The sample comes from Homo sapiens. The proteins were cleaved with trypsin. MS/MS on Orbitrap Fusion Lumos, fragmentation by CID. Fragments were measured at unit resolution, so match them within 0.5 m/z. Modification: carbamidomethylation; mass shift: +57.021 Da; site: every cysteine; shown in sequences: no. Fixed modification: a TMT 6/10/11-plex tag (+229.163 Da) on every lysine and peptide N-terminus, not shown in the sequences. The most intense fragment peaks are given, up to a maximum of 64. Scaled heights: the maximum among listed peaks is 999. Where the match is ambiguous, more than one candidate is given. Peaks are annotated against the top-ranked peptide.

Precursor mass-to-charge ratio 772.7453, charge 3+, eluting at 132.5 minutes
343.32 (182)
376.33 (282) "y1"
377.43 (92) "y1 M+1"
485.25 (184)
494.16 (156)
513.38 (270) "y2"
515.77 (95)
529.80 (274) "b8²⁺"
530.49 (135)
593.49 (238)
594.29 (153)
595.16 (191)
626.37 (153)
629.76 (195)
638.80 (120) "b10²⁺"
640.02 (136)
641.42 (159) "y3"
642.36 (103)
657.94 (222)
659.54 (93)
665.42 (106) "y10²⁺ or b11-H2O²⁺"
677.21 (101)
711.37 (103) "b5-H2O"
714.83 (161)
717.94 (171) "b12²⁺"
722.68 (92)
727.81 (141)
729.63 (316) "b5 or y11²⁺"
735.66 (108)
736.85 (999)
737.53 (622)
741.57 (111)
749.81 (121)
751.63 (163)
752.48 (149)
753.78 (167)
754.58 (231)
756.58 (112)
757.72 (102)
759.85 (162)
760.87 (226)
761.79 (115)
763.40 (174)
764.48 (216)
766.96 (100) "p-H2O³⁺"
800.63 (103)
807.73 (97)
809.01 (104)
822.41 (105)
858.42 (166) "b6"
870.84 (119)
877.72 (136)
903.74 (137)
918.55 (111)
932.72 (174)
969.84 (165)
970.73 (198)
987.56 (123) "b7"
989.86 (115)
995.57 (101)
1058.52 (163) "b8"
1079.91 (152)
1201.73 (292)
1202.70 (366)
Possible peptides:
#1 DISAIEEAMSASLQQHK, probability 0.99
Molecular formula: C93[13C]8H168N24[15N]2O33S
Share of listed intensity explained: 21%
Bond coverage: 8 of 16
Protein match: Exocyst complex component 4 (EXOC4, Q96A65)
Residues whose order the peaks leave open: D1-E6, M9-S10, A11-S12, L13-Q14